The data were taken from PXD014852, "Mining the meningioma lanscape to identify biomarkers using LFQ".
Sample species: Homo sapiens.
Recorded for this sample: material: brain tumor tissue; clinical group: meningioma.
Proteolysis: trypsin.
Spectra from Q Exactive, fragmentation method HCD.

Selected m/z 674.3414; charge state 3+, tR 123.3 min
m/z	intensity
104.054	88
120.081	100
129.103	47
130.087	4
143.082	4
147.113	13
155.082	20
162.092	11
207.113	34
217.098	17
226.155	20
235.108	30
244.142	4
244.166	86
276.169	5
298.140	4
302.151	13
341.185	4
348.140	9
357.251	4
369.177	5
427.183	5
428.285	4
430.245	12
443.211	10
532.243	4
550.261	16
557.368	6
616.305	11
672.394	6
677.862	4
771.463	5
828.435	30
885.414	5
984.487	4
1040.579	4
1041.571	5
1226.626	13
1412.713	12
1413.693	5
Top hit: FSMPGFKGEGPDVDVTLPK
Match probability: 99%
Chemical formula: C92H141N21O28S
Theoretical neutral mass: 2019.9976 Da
Precursor mass error: +2.4 ppm
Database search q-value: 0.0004
Source protein: Neuroblast differentiation-associated protein AHNAK (AHNAK, Q09666)
Protein positions: 4324-4342
Organism: Homo sapiens
Observed mass: 2020.002 Da
Order not fixed by the main ion series: F1-S2, P4-F6, G8-D12, V15-T16
Peak annotations: imm F (120.081); imm M (104.054); y(2) (244.166); y(1)-H2O (129.103); a(2) (207.113); b(2) (235.108); y(16) 2+ (828.435); y(2)-H2O (226.155); int(PG) (155.082); b(2)-H2O (217.098); y(1) (147.113); int(PGF) (302.151); y(12) (1226.626); int(PGFK) (430.245); b(3)-H2O (348.140); y(5) (557.368); y(6) (672.394); y(7) (771.463); int(FK) (276.169); int(PDVD) (427.183); int(GPDV) (369.177); y(13) 2+ (677.862); y(3) (357.251); y(1)-NH3 (130.087)